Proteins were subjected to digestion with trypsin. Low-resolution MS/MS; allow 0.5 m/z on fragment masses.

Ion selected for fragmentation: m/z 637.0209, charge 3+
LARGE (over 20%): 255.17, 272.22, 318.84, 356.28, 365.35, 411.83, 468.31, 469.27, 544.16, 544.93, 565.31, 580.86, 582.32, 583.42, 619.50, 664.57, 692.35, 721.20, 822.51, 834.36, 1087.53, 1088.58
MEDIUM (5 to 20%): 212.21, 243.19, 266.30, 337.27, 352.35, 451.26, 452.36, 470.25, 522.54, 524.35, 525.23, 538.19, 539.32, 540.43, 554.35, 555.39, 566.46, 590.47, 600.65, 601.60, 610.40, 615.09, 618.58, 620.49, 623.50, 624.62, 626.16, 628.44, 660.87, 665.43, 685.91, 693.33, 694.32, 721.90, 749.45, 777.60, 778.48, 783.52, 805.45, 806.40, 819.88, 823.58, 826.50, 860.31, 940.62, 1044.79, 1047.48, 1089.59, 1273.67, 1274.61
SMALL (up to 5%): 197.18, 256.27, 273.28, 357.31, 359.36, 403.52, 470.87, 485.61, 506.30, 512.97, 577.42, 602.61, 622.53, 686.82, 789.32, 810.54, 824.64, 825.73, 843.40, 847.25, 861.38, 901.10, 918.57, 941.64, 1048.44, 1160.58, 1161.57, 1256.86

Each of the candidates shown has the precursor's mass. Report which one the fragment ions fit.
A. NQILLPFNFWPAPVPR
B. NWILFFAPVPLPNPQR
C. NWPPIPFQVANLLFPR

Result: A, NQILLPFNFWPAPVPR. b and y ions matched: 19 for A, 5 for B and 4 for C.

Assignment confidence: 99%
Peak identities: 243.19 [b2], 255.17 [y2-NH3], 272.22 [y2], 318.84 [y6++], 356.28 [b3], 357.31 [b3 iso1], 411.83 [y7++], 468.31 [y4], 470.87 [b8++], 539.32 [y5], 540.43 [y5 iso1], 565.31 [b5-NH3], 566.46 [b5-NH3 iso1], 582.32 [b5], 583.42 [b5 iso1], 628.44 [b10-H2O++], 664.57 [y11++], 685.91 [b11++], 721.20 [y12++ or b12++], 777.60 [y13++], 805.45 [y7-NH3], 806.40 [y7-NH3 iso1], 819.88 [b14++], 822.51 [y7], 823.58 [y7 iso1], 826.50 [b7], 834.36 [y14++], 940.62 [b8], 941.64 [b8 iso1], 1087.53 [b9], 1088.58 [b9 iso1], 1273.67 [b10]